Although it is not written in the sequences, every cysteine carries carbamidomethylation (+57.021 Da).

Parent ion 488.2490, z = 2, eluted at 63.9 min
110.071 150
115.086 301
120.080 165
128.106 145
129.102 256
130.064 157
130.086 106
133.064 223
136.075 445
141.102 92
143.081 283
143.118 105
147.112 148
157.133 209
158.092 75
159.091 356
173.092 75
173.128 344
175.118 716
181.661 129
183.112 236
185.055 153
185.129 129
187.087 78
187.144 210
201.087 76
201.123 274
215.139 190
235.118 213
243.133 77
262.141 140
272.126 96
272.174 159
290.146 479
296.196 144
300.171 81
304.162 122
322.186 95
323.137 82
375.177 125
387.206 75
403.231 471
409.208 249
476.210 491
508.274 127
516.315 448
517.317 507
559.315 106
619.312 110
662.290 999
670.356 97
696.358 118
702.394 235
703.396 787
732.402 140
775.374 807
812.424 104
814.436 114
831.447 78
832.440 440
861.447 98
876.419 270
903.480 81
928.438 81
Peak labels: 662.290: y5, 775.374: y6, 175.118: y1, 476.210: y4, 290.146: y2, 159.091: imm(W), 173.128: a2, 201.123: b2, 876.419: y7, 183.112: b2-H2O, 296.196: b3-H2O, 323.137: y5-NH3++, 158.092: y1-NH3
Ranked matches:
- VTLWADDR - confident
Calculated mass: 974.4821 Da
Precursor error: +1.3 ppm
Explained intensity: 36%
Bonds covered: 6 of 7
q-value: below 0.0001
Order not shown by the fragments: A5-D6
Likely interfering peptide: AAEWIVER, charge 2, m/z 487.26; its peaks: 143.081: b2, 272.126: b3, 304.162: y2, 403.231: y3, 516.315: y4, 670.356: b6, 702.394: y5

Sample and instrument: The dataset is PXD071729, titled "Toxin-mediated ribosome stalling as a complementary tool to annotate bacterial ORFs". Organism of origin: Mycobacterium tuberculosis H37Rv. Proteins were proteolysed with trypsin. MS/MS acquired on Orbitrap Eclipse.